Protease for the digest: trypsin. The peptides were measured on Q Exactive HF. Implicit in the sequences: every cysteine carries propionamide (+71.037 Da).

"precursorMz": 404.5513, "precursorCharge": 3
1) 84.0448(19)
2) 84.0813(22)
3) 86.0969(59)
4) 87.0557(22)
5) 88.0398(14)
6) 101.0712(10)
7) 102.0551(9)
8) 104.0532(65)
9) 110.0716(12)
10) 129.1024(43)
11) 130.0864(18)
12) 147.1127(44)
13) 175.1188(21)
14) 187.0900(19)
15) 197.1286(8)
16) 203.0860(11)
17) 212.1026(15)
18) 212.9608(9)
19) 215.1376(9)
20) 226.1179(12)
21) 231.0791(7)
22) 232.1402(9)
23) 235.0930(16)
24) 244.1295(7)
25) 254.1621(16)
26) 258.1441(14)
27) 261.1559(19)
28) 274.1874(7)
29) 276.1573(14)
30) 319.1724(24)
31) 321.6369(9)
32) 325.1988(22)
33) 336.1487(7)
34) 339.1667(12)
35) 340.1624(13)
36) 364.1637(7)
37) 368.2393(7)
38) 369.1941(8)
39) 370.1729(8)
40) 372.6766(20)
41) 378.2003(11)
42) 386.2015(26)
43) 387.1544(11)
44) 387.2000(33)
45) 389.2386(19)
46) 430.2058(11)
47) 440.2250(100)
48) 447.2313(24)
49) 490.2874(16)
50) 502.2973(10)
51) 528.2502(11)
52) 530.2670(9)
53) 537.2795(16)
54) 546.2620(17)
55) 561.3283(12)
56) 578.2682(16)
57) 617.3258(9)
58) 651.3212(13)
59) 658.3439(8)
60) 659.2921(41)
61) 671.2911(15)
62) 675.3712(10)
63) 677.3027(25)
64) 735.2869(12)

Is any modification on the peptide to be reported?
Negative.

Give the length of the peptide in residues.
11 residues in total.

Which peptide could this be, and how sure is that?
RPADPNATLEK (confidence 0.99)

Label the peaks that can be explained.
y1 at 147.1127 | y2 at 276.1573 | y3 at 389.2386 | y4 at 490.2874 | y5 at 561.3283 | y6 at 675.3712 | b2 at 254.1621 | b3 at 325.1988 | b4 at 440.2250 | b5 at 537.2795 | b6 at 651.3212 | y1-18 at 129.1024 | y1-17 at 130.0864 | y2-18 at 258.1441 | y6-17 at 658.3439 | y7-17^2 at 378.2003 | b4-17^2 at 212.1026 | imm. E-18 at 84.0448 | imm. K-17 at 84.0813 | imm. L/I at 86.0969 | imm. N at 87.0557 | imm. D at 88.0398 | imm. E at 102.0551

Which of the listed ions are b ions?
b2, b3, b4, b5 and b6.

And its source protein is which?
Ceramide synthase 4 (CERS4, Q5E9R6), residues 76 to 86.